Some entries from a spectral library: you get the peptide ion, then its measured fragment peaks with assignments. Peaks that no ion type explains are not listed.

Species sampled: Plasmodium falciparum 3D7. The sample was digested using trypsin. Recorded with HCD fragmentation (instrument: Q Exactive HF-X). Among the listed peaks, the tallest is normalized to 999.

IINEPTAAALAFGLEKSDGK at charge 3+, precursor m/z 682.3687
147.114=60 y(1)
171.113=100 GL internal
181.098=109 PT-H2O internal
199.109=113 PT internal
199.181=999 a(2)
204.135=203 y(2)
216.099=137 NE-CO internal
226.083=157 NE-H2O internal
227.176=353 b(2)
244.094=259 NE internal
270.145=117 PTA internal
327.204=38 AAAL internal
341.181=110 PTAA internal
341.220=188 b(3)
357.177=81 INE internal
406.194=110 y(4)
412.220=136 PTAAA internal
470.267=63 b(4)
525.307=98 PTAAAL internal
534.292=105 y(5)
663.333=92 y(6)
689.374=72 y(14)(2+)
739.898=54 y(15)(2+)
776.420=57 y(7)
788.425=574 y(16)(2+)
833.439=304 y(8)
852.952=52 y(17)(2+)
909.969=169 y(18)(2+)
980.507=355 y(9)
1033.538=38 y(10)-H2O
1051.545=412 y(10)
1164.630=252 y(11)
1235.667=234 y(12)
1306.704=179 y(13)
1377.739=95 y(14)
1478.795=45 y(15)
1575.850=100 y(16)
Confidence: firm, 99%